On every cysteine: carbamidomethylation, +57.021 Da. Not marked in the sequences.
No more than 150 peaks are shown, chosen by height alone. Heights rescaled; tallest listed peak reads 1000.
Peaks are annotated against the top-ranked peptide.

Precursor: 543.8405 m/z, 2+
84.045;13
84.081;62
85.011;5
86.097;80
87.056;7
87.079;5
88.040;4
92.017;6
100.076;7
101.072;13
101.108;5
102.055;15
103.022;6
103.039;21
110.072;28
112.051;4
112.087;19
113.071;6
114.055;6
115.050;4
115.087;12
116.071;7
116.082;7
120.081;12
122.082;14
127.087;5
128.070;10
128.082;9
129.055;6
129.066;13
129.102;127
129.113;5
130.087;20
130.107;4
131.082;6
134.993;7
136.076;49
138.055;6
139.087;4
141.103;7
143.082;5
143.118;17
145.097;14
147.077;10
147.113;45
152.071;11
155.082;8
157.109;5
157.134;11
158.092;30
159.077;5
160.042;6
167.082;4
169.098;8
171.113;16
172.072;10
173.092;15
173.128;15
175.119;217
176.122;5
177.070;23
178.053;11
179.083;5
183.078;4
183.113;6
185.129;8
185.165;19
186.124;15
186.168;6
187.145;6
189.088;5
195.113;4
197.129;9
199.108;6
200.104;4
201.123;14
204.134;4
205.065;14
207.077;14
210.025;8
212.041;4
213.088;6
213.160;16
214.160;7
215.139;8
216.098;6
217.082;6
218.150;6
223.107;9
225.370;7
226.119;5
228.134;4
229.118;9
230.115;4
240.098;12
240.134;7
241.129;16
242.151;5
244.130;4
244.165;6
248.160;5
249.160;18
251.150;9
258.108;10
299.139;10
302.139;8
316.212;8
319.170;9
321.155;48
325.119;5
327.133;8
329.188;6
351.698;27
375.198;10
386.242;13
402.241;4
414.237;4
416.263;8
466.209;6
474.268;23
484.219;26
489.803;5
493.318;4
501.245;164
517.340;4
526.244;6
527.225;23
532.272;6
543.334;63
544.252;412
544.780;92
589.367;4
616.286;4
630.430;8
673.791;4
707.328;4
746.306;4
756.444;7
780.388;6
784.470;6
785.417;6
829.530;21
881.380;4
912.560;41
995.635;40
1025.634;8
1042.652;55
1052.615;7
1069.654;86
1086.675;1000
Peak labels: 175.119 (y1 +R) | 517.340 (y4 +TLK) | 630.430 (y5 +L) | 829.530 (y7 +AQ) | 493.318 (y8(2+) +R) | 329.188 (b3 +TRA) | 784.470 (b7) | 912.560 (b8 +K) | 157.109 (y1-H2O) | 158.092 (y1-NH3) | 241.129 (b2-NH3) | 1086.675 (p) | 84.045 (Q-NH3 immonium) | 84.081 (K-NH3 immonium) | 86.097 (L/I immonium) | 101.072 (Q immonium) | 101.108 (K immonium) | 112.087 (R-NH3 immonium) | 129.113 (R immonium) | 176.122 (y1+i)
Call: TRAQLTLKR
ID confidence: 90%
Modified residues: none | Theoretical neutral mass: 1085.6669 Da | Precursor error: -0.4 ppm | Intensity explained: 41% | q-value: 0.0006 | Source protein: Large ribosomal subunit protein eL42A (RPL42A, P0CX27) | Taxon: Saccharomyces cerevisiae | Order not fixed by the main ion series: T6-L7

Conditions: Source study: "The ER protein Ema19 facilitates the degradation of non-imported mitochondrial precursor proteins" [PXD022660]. The study covers Chlamydomonas reinhardtii and Saccharomyces cerevisiae. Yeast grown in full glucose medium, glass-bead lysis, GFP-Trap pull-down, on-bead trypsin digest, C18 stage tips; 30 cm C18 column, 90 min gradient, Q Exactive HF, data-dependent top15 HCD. Sample conditions: material: cell lysate; medium: full medium with 2% glucose; extract: GFP-Trap co-immunoprecipitation, on-bead tryptic digest. Protease: trypsin. The instrument was Q Exactive HF. Peaks come from MaxQuant's processed lists, in which most multiply charged fragments are given as 1+.